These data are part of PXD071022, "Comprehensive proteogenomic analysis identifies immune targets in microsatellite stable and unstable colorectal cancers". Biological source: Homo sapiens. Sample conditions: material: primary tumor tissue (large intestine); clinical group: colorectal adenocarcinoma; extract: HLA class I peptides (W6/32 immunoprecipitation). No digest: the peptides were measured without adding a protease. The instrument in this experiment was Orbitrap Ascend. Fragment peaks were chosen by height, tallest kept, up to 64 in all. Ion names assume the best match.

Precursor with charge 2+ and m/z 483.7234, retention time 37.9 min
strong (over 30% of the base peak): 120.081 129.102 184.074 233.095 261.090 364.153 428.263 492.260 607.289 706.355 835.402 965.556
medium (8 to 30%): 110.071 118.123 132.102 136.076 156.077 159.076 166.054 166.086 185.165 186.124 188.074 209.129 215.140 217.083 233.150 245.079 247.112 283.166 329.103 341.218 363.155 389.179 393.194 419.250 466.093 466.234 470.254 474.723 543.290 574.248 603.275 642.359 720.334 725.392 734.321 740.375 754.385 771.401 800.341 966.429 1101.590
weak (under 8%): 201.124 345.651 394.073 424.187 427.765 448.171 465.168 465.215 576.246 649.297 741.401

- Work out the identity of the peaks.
  y1	166.05
a2	233.10
b2	261.09
y3	393.19
y4-CH4SO	428.26
parent-H2O++	474.72
y4	492.26
y5-CH4SO	543.29
b5	574.25
y5	607.29
y6-CH4SO	642.36
y6	706.36
y7-CH4SO	771.40
y7	835.40

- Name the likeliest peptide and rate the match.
  MEVDVRAM(+15.99)
Est. probability: 99%
Alternatives: -

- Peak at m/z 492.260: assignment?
  The peak at m/z 492.260 comes from y4, that is, the last 4 residues (VRAM), charge 1+.

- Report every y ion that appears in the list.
  y1, y3, y4, y5, y6 and y7.

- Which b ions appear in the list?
  b2 and b5.